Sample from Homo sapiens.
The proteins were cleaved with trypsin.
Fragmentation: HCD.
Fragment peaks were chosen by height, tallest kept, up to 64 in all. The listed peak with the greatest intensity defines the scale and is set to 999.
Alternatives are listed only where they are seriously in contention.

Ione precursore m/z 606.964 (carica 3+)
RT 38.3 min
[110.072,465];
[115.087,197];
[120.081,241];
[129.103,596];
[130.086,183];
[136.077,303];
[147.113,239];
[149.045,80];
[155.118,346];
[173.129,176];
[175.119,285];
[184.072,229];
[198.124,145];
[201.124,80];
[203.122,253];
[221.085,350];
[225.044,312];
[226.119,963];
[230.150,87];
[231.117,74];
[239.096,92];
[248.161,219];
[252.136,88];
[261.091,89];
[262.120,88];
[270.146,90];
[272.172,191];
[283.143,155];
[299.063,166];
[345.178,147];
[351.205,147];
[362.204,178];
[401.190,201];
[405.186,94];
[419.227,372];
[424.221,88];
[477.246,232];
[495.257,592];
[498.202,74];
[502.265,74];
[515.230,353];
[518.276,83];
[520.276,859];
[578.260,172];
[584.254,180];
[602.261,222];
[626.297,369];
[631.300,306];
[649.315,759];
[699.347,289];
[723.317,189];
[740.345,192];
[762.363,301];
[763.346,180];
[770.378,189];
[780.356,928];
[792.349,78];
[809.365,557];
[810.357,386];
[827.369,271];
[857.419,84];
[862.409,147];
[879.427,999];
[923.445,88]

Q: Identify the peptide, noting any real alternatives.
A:
  PQPTAMNSIVMETGNTK - 0.99

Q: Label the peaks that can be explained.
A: {"129.103": "y1-H2O+", "130.086": "y1-NH3+", "147.113": "y1+", "173.129": "int SI-CO", "198.124": "a2+", "201.124": "int SI", "203.122": "int VM-CO", "226.119": "b2+", "230.150": "y2-H2O+", "231.117": "int VM", "248.161": "y2+", "252.136": "int PTA-H2O", "261.091": "int ME", "270.146": "int PTA", "345.178": "y3-NH3+", "362.204": "y3+", "419.227": "y4+", "424.221": "b4+", "477.246": "b5-H2O+", "495.257": "b5+", "502.265": "y5-H2O+", "515.230": "int PTAMN", "520.276": "y5+", "602.261": "int PTAMNS", "626.297": "b6+", "631.300": "y6-H2O+", "649.315": "y6+", "723.317": "b7-NH3+", "740.345": "b7+", "780.356": "y7+", "809.365": "b8-H2O+", "827.369": "b8+", "879.427": "y8+"}

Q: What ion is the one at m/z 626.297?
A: m/z 626.297 is identified as b6+, representing the first 6 residues (PQPTAM), charge 1+.

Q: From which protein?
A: Pleiotropic regulator 1 (PLRG1, O43660), residues 157 to 173.

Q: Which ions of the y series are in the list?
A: y1, y2, y3, y4, y5, y6, y7 and y8.

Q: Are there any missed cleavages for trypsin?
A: No.